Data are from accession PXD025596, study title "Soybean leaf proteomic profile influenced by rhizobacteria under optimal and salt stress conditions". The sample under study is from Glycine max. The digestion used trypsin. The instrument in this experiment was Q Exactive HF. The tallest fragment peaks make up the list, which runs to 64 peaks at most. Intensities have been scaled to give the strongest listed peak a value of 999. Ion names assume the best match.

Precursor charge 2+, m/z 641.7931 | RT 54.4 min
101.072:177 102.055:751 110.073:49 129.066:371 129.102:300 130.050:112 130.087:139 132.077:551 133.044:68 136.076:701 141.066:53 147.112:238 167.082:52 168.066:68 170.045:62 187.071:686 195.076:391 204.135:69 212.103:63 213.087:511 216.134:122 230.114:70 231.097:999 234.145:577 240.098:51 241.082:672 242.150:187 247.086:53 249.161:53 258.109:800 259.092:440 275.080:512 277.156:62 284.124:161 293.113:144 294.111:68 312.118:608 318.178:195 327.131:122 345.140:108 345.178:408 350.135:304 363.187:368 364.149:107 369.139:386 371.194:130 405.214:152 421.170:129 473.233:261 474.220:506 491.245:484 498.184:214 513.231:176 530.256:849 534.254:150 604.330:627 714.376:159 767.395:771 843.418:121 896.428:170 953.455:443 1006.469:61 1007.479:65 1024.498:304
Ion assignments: {"147.112": "y1 +K", "234.145": "y2 +S", "363.187": "y3 +E", "491.245": "y4 +Q", "604.330": "y5 +L", "767.395": "y6 +Y", "896.428": "y7 +E", "953.455": "y8 +G", "1024.498": "y9 +A", "259.092": "b2 +EE", "129.102": "y1-H2O", "130.087": "y1-NH3", "216.134": "y2-H2O", "345.178": "y3-H2O", "473.233": "y4-H2O", "474.220": "y4-NH3", "241.082": "b2-H2O", "312.118": "b3-H2O", "369.139": "b4-H2O", "498.184": "b5-H2O", "102.055": "a1", "231.097": "a2", "129.066": "internal AG", "187.071": "internal GE", "230.114": "internal QE-CO", "240.098": "internal QE-H2O", "242.150": "internal LQ", "249.161": "internal YL-CO", "258.109": "internal QE", "277.156": "internal YL", "293.113": "internal EY", "327.131": "internal QES-H2O", "345.140": "internal QES", "350.135": "internal GEY", "371.194": "internal LQE", "405.214": "internal YLQ", "421.170": "internal AGEY", "534.254": "internal EYLQ", "101.072": "Imm-Q", "136.076": "Imm-Y"}
Top hit: EEAGEYLQESK (confidence 0.99)
Chemical formula: C54H83N13O23
Mass error: -0.6 ppm
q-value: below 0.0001
Species: Glycine max
Order taken from the database: none